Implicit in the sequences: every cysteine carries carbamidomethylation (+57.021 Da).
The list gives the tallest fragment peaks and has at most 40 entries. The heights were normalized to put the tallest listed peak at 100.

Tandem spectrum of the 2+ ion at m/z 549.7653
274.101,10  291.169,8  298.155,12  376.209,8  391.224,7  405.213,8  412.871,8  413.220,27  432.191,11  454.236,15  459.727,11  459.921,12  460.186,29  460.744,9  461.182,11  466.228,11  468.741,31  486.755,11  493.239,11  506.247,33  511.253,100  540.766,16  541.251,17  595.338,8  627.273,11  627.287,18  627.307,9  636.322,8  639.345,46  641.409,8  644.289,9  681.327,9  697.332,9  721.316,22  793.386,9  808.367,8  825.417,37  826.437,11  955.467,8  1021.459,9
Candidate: SGEWKGYSGK
How sure: confident, 99%
Calculated monoisotopic mass: 1097.5142 Da | Matched intensity: 64% | Measured neutral mass: 1097.516 Da
Fragment matches:
274.101,10 [b3]  291.169,8 [y3]  298.155,12 [none]  376.209,8 [none]  391.224,7 [none]  405.213,8 [none]  412.871,8 [none]  413.220,27 [y7^2]  432.191,11 [a4]  454.236,15 [y4]  459.727,11 [none]  459.921,12 [none]  460.186,29 [b4]  460.744,9 [none]  461.182,11 [none]  466.228,11 [none]  468.741,31 [y8-H2O^2]  486.755,11 [none]  493.239,11 [y5-H2O]  506.247,33 [y9^2]  511.253,100 [y5]  540.766,16 [parent-H2O^2]  541.251,17 [parent-NH3^2]  595.338,8 [none]  627.273,11 [none]  627.287,18 [b6-H2O]  627.307,9 [none]  636.322,8 [none]  639.345,46 [y6]  641.409,8 [none]  644.289,9 [none]  681.327,9 [none]  697.332,9 [none]  721.316,22 [none]  793.386,9 [none]  808.367,8 [b7]  825.417,37 [y7]  826.437,11 [none]  955.467,8 [none]  1021.459,9 [none]

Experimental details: Sample source (organism): Ovis aries. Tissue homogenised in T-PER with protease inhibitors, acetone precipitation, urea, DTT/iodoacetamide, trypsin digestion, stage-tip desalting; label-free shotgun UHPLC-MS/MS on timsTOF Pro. The peptides result from digestion with trypsin. Spectrometer: timsTOF Pro.